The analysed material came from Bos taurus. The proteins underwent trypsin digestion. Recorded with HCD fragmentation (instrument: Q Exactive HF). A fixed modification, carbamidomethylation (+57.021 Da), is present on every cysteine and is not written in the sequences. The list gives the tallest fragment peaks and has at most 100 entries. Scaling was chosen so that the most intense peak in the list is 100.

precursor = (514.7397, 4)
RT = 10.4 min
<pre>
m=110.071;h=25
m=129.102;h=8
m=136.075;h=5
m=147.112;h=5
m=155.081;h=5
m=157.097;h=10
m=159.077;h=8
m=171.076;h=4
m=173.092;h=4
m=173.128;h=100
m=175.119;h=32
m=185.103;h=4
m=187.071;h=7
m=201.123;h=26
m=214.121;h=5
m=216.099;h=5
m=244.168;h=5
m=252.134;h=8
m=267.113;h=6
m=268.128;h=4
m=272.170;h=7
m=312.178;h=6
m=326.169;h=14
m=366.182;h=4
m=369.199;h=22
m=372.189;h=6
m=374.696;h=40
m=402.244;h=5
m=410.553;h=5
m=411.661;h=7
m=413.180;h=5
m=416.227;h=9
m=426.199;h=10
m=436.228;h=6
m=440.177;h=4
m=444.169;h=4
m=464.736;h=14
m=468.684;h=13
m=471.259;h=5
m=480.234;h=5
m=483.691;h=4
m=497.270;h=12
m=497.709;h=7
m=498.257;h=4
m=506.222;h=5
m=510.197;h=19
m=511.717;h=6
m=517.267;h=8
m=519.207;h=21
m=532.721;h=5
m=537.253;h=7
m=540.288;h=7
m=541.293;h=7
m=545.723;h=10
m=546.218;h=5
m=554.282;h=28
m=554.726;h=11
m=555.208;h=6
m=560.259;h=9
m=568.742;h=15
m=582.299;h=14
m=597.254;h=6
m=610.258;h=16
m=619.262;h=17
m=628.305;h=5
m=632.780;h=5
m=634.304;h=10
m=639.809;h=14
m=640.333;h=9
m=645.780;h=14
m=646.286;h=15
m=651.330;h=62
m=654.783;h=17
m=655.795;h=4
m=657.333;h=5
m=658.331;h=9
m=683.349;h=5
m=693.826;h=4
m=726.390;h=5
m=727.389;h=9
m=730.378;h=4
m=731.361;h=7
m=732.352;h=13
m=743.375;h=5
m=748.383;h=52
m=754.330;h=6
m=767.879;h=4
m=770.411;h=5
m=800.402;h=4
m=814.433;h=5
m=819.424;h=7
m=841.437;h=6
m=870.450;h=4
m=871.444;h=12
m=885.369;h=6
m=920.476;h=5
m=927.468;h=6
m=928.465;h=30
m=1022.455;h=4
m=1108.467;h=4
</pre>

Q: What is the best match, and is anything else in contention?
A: TVASHEEMHNTAPPGQGHR
Probability: 0.99

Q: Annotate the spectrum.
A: 110.07 (imm. H), 155.08 (internal PG), 159.08 (internal AS), 173.09 (internal TA), 173.13 (a2), 175.12 (y1), 185.10 (y3^2+), 201.12 (b2), 216.10 (internal NT), 244.17 (a3), 252.13 (internal PPG), 312.18 (y2), 326.17 (y6^2+), 366.18 (y7-NH3^2+), 369.20 (y3), 374.70 (y7^2+), 413.18 (b11^3+), 480.23 (y4-NH3), 511.72 (b9^2+), 537.25 (y5-NH3), 554.28 (y5), 568.74 (b10^2+), 610.26 (b11-H2O^2+), 619.26 (b11^2+), 634.30 (y6-NH3), 645.78 (b12-H2O^2+), 646.29 (b12-H2O^2+ isotope), 651.33 (y6), 654.78 (b12^2+), 731.36 (y7-NH3), 748.38 (y7), 754.33 (b7), 819.42 (y8), 885.37 (b8), 920.48 (y9)

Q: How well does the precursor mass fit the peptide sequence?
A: The m/z calculates to 514.7408, so the error is -2.1 ppm.

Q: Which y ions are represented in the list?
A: y1, y2, y3, y5, y6, y7, y8 and y9.

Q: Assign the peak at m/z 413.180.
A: At m/z 413.180: b11^3+, corresponding to the first 11 residues (TVASHEEMHNT), charge 3+.